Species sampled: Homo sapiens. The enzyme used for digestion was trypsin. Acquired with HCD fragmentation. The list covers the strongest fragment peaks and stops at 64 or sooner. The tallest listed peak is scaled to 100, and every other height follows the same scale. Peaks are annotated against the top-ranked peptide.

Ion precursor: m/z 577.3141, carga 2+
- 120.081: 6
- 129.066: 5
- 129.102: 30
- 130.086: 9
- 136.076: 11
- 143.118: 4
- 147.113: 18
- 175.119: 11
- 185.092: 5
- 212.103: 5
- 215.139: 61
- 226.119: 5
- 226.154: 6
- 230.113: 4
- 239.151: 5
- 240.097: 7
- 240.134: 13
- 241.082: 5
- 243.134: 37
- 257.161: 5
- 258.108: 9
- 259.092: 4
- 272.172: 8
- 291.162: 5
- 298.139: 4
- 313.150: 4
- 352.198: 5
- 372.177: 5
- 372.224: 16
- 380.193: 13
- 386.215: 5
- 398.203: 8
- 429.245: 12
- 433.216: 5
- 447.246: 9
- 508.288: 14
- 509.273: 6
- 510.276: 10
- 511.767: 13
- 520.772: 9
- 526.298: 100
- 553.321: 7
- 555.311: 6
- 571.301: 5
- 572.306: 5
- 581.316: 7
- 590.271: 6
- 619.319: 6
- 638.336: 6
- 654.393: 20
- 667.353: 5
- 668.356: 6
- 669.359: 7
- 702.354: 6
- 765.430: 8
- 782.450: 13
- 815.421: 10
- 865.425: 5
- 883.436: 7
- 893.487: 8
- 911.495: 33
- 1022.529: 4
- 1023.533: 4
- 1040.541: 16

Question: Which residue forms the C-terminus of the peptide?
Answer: K, that is, lysine.

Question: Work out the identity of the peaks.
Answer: y1 +K 147.113 | y3 +PQ 372.224 | y4 +G 429.245 | y5 +P 526.298 | y6 +K 654.393 | y7 +Q 782.450 | y8 +E 911.495 | y9 +E 1040.541 | y9++ 520.772 | b2 +LE 243.134 | b3 +E 372.177 | y1-H2O 129.102 | y1-NH3 130.086 | y2-H2O 257.161 | y5-NH3 509.273 | y7-NH3 765.430 | y8-H2O 893.487 | y8-H2O++ 447.246 | y9-H2O 1022.529 | y9-H2O++ 511.767 | a2 215.139 | internal PQ 226.119 | internal KP 226.154 | internal EQ-CO 230.113 | internal EQ-H2O 240.097 | internal EE-H2O 241.082 | internal EQ 258.108 | internal EE 259.092 | internal PGPQ 380.193 | y9-H2O M+1 1023.533

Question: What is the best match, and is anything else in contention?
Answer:
- LEEQKPGPQK: 99%

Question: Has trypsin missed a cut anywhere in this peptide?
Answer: No site was missed.